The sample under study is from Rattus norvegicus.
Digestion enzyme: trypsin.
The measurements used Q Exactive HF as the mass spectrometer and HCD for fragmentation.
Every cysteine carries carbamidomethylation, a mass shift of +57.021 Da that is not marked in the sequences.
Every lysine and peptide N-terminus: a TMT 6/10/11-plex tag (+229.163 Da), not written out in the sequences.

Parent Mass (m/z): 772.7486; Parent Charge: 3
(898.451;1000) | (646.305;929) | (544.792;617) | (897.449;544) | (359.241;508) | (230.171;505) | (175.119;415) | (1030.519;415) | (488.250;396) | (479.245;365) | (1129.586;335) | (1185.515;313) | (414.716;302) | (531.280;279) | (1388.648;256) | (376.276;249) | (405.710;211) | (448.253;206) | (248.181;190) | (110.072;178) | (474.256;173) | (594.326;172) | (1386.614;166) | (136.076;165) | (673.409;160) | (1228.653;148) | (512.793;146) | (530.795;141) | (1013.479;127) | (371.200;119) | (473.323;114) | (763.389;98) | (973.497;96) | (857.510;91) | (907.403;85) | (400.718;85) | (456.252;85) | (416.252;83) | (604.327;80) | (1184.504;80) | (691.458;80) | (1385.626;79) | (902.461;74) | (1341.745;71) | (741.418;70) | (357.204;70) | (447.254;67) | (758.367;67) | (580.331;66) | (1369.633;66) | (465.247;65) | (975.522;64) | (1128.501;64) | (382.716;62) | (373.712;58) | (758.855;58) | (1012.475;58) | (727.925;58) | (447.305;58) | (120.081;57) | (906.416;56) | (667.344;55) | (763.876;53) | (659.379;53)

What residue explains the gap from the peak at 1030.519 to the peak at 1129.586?
Observed difference: 99.067. Matching residue: valine (V). Residue mass: 99.068.

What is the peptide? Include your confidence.
AVGM[Oxidation]HSFLVVGAEPLDSSVR
Confidence: 99%
Other possibilities: n/a

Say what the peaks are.
ion	m/z
y1	175.12
y4	448.25
y8	902.46
y9	973.50
y10	1030.52
y11	1129.59
y12	1228.65
y13	1341.75
b5++	371.20
b6++	414.72
b7++	488.25
b8++	544.79
b9++	594.33
b6-H2O++	405.71
b7-H2O++	479.25
imm H	110.07
imm F	120.08
cleaved tag	230.17
Likely interfering peptide: WDDPYYDIAR/2 at m/z 771.88, with y3 359.24, b2 531.28, b3 646.31, y7 897.45, b5 906.42, y8 1012.48, b7 1184.50